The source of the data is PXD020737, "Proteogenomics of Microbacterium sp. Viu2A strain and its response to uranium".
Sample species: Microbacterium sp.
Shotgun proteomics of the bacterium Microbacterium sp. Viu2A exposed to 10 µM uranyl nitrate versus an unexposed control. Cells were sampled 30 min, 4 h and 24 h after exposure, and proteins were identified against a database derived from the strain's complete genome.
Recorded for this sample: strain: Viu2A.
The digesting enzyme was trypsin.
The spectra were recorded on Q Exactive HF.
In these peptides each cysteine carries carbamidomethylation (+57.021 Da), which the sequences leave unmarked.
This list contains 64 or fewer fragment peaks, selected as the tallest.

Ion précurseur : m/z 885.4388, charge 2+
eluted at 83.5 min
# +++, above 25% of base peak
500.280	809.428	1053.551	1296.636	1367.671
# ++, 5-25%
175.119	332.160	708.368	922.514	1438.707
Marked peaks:
mz,ion
175.119,y1 +R
500.280,y4 +PLD
708.368,y6 +HA
809.428,y7 +T
922.514,y8 +I
1053.551,y9 +M
1296.636,y12 +GAD
1438.707,y14 +AA
332.160,b3 +MSL
Matches:
  MSLAAGADMITHAPLDR (99%)
Molecular formula: C74H124N22O24S2; Mass error: +1.7 ppm; Explained intensity: 85%; Backbone bonds with an ion: 8 of 16; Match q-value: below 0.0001; Protein match: Amidohydrolase (DC432_14890, A0A2T7VZK8); Stretches of unproven order: M1-L3, G6-D8, H12-A13, P14-D16